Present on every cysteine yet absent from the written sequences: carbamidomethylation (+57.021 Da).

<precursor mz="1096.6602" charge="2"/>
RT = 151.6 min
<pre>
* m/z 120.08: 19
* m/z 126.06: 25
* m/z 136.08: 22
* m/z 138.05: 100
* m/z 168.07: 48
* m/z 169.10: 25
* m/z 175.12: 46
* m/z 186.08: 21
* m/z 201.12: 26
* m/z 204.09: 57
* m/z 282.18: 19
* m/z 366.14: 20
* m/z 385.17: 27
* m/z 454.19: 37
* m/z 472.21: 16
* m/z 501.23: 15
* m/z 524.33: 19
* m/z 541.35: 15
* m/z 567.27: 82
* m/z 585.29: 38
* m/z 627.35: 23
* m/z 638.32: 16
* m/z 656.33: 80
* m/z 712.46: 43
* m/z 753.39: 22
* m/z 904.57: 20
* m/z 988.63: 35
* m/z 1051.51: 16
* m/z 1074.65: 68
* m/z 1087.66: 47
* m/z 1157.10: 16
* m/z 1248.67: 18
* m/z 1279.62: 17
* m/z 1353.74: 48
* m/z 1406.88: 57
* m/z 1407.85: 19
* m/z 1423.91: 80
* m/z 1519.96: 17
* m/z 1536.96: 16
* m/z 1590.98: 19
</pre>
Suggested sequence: (fo)-STPASLALPFVLILTVPLRR
ID confidence: low
Fragment ions: imm(F) at 120.08, internal PA at 169.10, y1 at 175.12, internal SL at 201.12, internal ALP at 282.18, b4 at 385.17, b5-H2O at 454.19, b5 at 472.21, y4-NH3 at 524.33, y4 at 541.35, b6-H2O at 567.27, b6 at 585.29, b7-H2O at 638.32, b7 at 656.33, y12^2+ at 712.46, y16^2+ at 904.57, y18^2+ at 988.63, precursor-H2O^2+ at 1087.66, y12-NH3 at 1406.88, y12 at 1423.91, y13-NH3 at 1519.96, y14-NH3 at 1590.98

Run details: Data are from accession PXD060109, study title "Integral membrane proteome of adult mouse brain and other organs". Sampled organism(s): Mus musculus. Recorded for this sample: genotype: wild type; material: spleen; extract: integral membrane fraction (carbonate-extracted); time: adult. Peptides were produced with trypsin as the protease.